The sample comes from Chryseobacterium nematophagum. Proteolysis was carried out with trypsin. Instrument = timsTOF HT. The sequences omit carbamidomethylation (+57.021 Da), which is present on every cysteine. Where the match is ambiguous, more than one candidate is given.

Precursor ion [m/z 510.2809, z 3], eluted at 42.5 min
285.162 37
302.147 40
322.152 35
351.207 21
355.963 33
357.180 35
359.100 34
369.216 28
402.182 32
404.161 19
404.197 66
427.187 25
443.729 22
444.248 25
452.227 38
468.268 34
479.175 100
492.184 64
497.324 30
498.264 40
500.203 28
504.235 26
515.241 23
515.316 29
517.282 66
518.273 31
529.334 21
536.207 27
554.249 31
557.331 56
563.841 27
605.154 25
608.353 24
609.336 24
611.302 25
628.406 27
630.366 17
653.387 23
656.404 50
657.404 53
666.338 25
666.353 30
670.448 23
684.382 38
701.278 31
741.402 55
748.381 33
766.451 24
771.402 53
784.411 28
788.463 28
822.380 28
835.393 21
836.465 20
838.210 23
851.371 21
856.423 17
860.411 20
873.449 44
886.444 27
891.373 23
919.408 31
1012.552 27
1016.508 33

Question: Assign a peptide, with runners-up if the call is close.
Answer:
#1 KSDLLVDQIICPK, fairly confident, 90%

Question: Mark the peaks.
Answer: 404.197: y3, 517.282: y4, 630.366: y5, 873.449: y7, 444.248: b4, 557.331: b5, 656.404: b6, 741.402: y6-NH3, 856.423: y7-NH3, 529.334: a5, 628.406: a6, 357.180: int. DQI

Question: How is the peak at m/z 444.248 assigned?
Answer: m/z 444.248, ion b4, the first 4 residues (KSDL), charge 1+.

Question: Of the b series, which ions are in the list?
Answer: b4, b5 and b6.

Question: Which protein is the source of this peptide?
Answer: Gliding motility protein (D1632_17910, A0A3M7L619), residues 907 to 919.